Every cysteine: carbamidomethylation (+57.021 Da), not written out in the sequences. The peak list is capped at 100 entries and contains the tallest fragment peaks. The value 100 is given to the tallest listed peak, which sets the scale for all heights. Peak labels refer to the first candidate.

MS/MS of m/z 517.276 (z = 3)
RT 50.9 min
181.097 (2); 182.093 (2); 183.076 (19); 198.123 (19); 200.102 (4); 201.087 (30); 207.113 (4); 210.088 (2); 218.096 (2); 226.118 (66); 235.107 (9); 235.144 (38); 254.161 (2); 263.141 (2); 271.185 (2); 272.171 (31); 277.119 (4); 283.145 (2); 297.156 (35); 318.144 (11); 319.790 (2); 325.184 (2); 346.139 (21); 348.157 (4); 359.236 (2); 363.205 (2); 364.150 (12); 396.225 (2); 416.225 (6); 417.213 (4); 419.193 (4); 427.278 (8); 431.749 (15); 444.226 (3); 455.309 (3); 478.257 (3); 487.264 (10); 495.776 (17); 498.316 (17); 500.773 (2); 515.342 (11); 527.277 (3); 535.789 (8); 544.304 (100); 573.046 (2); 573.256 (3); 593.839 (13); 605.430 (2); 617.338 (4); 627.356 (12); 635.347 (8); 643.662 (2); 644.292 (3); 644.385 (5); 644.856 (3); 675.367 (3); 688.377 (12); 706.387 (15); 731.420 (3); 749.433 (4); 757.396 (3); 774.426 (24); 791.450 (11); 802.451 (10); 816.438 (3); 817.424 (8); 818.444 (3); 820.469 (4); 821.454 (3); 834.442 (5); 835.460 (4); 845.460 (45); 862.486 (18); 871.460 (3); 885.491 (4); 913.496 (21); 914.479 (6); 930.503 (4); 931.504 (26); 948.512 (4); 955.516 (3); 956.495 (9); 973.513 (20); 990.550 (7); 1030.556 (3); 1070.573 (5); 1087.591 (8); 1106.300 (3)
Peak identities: 515.342 = y4 | 644.385 = y5 | 791.450 = y6 | 396.225 = y6++ | 862.486 = y7 | 431.749 = y7++ | 990.550 = y8 | 495.776 = y8++ | 1087.591 = y9 | 544.304 = y9++ | 593.839 = y10++ | 675.367 = y11++ | 201.087 = b2 | 364.150 = b3 | 427.278 = y3-NH3 | 498.316 = y4-NH3 | 627.356 = y5-NH3 | 774.426 = y6-NH3 | 845.460 = y7-NH3 | 973.513 = y8-NH3 | 487.264 = y8-NH3++ | 1070.573 = y9-NH3 | 535.789 = y9-NH3++ | 183.076 = b2-H2O | 346.139 = b3-H2O | 198.123 = internal PQ-CO | 200.102 = internal QA | 207.113 = internal AY-CO | 226.118 = internal PQ | 235.107 = internal AY | 235.144 = internal YV-CO | 263.141 = internal YV | 277.119 = internal FE | 297.156 = internal PQA | 348.157 = internal AFE | 419.193 = internal AFEA | 444.226 = internal PQAF
Best hit: EAYVPQAFEALRR (99%)
Mods: none
Calculated mass: 1548.8049 Da
Explained intensity: 70%
Organism: Leishmania mexicana
Neutral mass: 1548.806 Da

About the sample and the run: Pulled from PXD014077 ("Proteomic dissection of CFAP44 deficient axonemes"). The biological material was derived from Leishmania mexicana MHOM/GT/2001/U1103. Proteins were digested with trypsin. Instrument: Q Exactive; fragmentation: HCD.